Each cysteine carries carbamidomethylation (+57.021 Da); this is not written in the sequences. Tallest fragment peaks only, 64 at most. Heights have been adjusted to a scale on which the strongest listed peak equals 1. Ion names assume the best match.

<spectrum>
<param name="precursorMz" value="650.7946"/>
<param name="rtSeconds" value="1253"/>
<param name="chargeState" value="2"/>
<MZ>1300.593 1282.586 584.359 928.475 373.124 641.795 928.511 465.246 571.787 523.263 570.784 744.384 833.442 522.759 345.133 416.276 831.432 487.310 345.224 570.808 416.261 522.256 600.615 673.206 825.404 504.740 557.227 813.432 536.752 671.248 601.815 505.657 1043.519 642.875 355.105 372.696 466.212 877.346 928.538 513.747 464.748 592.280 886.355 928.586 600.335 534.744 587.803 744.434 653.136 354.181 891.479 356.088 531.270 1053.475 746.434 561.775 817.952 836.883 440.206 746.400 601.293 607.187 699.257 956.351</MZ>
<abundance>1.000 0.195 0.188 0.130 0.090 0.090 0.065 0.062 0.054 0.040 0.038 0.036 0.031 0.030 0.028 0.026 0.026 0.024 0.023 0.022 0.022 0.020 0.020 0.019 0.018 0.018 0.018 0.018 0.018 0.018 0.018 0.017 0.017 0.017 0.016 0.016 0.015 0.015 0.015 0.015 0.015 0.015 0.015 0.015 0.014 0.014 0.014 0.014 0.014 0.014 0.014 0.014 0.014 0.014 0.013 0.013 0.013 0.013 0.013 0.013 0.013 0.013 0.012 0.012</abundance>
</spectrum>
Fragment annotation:
precursor: 1300.593
y6: 584.359
y9: 928.475
b3: 373.124
precursor-18(2+): 641.795
y11(2+): 570.784
y7: 744.384
y8: 831.432
y5: 487.310
y3: 345.224
y4: 416.261
y10(2+): 522.256
y10: 1043.519
b3-18: 355.105
y7(2+): 372.696
y10-17(2+): 513.747
y9(2+): 464.748
y11-18(2+): 561.775
b9: 956.351
First choice: CPDPSCPAAIGR
Est. probability: 99%
Other possibilities: none in contention
Chemical formula: C52H85N17O18S2
Calculated monoisotopic mass: 1299.5700 Da
Precursor mass error: +3.6 ppm
Cleavages seen: 9 of 11
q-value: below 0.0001
Organism: Arabidopsis thaliana
Precursor neutral mass: 1299.575 Da
Order not fixed by the main ion series: I10-R12

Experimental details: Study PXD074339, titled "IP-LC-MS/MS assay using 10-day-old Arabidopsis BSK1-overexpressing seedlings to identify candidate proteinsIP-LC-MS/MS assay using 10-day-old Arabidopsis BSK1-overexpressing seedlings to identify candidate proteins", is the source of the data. The material is from Arabidopsis thaliana. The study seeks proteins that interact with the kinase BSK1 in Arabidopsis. Experimental condition: material: seedlings; time: 10 days; extract: anti-GFP immunoprecipitation. Protein digestion was performed with trypsin. Acquisition details: instrument timsTOF Pro, fragmentation CID.